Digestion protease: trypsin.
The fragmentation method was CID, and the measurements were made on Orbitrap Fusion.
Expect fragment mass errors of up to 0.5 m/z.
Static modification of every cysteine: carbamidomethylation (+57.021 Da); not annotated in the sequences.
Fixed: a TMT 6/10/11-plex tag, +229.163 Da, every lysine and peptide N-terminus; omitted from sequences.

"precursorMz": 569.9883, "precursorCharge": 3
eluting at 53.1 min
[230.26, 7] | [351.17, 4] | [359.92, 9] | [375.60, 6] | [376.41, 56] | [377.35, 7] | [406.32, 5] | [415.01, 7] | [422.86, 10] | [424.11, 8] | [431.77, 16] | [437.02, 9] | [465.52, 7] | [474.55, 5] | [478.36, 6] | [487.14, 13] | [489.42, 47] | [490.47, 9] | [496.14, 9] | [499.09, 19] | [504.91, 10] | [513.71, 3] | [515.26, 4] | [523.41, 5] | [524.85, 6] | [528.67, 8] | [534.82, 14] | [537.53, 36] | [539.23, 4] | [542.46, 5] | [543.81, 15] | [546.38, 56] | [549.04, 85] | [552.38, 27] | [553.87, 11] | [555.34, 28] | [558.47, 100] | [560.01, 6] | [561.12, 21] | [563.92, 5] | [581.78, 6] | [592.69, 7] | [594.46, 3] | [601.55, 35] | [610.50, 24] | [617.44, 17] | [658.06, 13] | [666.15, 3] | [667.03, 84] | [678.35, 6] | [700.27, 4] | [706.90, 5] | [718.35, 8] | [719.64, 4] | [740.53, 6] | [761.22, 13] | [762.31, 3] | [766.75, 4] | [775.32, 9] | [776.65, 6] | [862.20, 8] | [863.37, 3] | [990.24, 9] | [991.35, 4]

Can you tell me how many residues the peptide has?
11 residues in total.

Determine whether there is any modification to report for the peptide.
Negative.

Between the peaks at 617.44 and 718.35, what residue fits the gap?
For a gap of 100.91, the match is threonine (T), with residue mass 101.05.

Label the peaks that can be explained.
376.41 is y1 +K | 489.42 is y2 +L | 617.44 is y3 +Q | 718.35 is y4 +T | 359.92 is y4++ | 424.11 is y5++ +Q | 474.55 is y6++ +T | 761.22 is b5 | 431.77 is b6++ +T | 496.14 is b7++ +Q | 546.38 is b8++ +T | 610.50 is b9++ +Q | 667.03 is b10++ +L | 515.26 is b3-H2O | 422.86 is b6-H2O++ | 537.53 is b8-H2O++ | 601.55 is b9-H2O++ | 658.06 is b10-H2O++ | 377.35 is y1 M+1 | 490.47 is y2 M+1 | 762.31 is b5 M+1

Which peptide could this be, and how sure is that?
TDSDLTQTQLK (firm, 99%)

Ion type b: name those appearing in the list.
b5, b6, b7, b8, b9 and b10.

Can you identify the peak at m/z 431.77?
mz=431.77; ion=b6++; description=the first 6 residues (TDSDLT), charge 2+

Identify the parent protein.
Protein angel homolog 2 (ANGEL2, Q5VTE6), residues 420 to 430.

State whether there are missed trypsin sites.
Missed sites: 0.